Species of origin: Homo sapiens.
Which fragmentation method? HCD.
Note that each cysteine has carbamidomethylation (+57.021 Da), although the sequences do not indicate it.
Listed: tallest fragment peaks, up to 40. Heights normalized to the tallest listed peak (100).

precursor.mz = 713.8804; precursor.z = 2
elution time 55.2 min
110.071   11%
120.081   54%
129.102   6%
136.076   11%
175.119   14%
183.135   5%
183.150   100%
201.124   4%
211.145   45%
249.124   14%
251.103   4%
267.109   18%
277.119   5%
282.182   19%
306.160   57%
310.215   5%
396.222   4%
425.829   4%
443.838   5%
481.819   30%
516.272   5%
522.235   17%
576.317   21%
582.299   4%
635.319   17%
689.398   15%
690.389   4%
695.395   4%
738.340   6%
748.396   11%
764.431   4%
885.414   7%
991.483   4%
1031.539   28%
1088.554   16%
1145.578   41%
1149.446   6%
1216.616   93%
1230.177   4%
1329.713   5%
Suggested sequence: PIAGGPWLITDMR (confidence 99%)
Modified residues: none; Molecular formula: C65H103N17O17S; Calculated mass: 1425.7439 Da; Error: +1.7 ppm; Matched intensity: 64%; Bond coverage: 9 of 12; From protein: Suppressor of fused homolog (SUFU, Q9UMX1); Protein positions: 227-239; Order not fixed by the main ion series: P1-I2, P6-W7, T10-D11
Identified fragments: y1+ = 175.119, y2+ = 306.160, y4+ = 522.235, y5+ = 635.319, y6+ = 748.396, y8+ = 1031.539, y8++ = 516.272, y9+ = 1088.554, y10+ = 1145.578, y11+ = 1216.616, b2+ = 211.145, b3+ = 282.182, b5+ = 396.222, a2+ = 183.150